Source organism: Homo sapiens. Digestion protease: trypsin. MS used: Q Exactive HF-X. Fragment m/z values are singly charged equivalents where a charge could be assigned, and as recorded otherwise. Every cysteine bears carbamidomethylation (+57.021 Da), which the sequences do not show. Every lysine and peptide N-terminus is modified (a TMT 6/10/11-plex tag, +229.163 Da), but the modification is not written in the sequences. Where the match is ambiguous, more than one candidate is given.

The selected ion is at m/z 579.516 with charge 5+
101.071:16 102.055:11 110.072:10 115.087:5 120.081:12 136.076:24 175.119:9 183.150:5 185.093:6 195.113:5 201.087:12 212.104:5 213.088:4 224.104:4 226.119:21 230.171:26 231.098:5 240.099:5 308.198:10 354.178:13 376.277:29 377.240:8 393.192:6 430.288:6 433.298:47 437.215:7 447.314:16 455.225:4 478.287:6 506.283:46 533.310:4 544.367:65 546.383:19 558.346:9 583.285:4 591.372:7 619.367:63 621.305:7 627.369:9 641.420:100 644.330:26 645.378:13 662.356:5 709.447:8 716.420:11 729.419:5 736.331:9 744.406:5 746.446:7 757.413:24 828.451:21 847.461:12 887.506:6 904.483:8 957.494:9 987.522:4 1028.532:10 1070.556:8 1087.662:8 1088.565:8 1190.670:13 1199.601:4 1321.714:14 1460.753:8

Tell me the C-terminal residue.
Lysine (K)

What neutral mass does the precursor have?
By the relation M = (m/z − 1.00728) × 5, M is 2892.544 Da.

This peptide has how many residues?
The peptide is 22 residues long.

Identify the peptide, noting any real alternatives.
FELPMGTTEQPPLPQQTQPPAK
P(correct): 0.99
Other contenders: n/a

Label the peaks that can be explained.
* 376.277 = y(1)
* 447.314 = y(2)
* 544.367 = y(3)
* 641.420 = y(4)
* 377.240 = b(1)
* 506.283 = b(2)
* 619.367 = b(3)
* 716.420 = b(4)
* 847.461 = b(5)
* 904.483 = b(6)
* 430.288 = y(2)-NH3
* 987.522 = b(7)-H2O
* 1088.565 = b(8)-H2O
* 478.287 = a(2)
* 591.372 = a(3)
* 195.113 = int PP
* 213.088 = int TE-H2O
* 226.119 = int QP
* 231.098 = int TE
* 308.198 = int PPL
* 354.178 = int PQQ
* 455.225 = int PQQT
* 533.310 = int PPLPQ
* 583.285 = int PQQTQ
* 101.071 = imm Q
* 102.055 = imm E
* 120.081 = imm F
* 230.171 = intact tag

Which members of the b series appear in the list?
b1, b2, b3, b4, b5 and b6.